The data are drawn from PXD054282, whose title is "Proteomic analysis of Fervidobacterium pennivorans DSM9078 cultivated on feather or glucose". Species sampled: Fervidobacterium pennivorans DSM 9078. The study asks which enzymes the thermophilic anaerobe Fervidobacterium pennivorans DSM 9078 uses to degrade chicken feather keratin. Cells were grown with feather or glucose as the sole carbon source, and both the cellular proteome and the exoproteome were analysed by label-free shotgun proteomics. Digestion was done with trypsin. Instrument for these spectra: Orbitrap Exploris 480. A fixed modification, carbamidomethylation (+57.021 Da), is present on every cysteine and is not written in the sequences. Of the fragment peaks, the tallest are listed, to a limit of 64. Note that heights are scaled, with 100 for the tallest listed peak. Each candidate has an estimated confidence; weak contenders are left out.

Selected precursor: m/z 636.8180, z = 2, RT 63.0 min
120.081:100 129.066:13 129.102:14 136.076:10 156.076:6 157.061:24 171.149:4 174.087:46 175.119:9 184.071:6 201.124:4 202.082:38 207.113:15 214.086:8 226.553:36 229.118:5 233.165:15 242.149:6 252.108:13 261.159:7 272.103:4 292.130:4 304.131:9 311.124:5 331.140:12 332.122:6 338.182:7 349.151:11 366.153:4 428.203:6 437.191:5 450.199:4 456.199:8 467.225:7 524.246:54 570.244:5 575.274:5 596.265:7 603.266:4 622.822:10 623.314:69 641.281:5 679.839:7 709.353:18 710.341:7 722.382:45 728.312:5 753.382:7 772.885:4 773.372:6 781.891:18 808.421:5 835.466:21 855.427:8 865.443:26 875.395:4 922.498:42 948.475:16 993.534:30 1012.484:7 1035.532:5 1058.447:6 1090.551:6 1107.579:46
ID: IFM[Oxidation]GVIEEYR - secure, 99%
Molecular formula: C58H89N13O17S; Precursor error: -0.4 ppm; Share of listed intensity explained: 25%; Cleavages seen: 8 of 9; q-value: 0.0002; Source protein: Uncharacterized protein (Ferpe_1141, H9UCJ9); Residues: 43-52; Species: Fervidobacterium pennivorans; Measured neutral mass: 1271.621 Da; Residues whose order the peaks leave open: I1-F2
Ion assignments: {"imm(F)": 120.081, "imm(Y)": 136.076, "y1": 175.119, "a2": 233.165, "b2": 261.159, "internal M[Oxidation]GV": 304.131, "y2": 338.182, "y3-NH3": 450.199, "y3": 467.225, "y4": 596.265, "y5": 709.353, "y6": 808.421, "y7": 865.443, "y8-CH4SO": 948.475, "y8": 1012.484}
Apparently also in the isolation window: NSFGFGGHNASLVVGRYE (3+, m/z 637.64): b2 202.082, y2 311.124, b3 349.151, y4 524.246, y5 623.314, y6 722.382, y7 835.466, y8 922.498, y9 993.534, y10 1107.579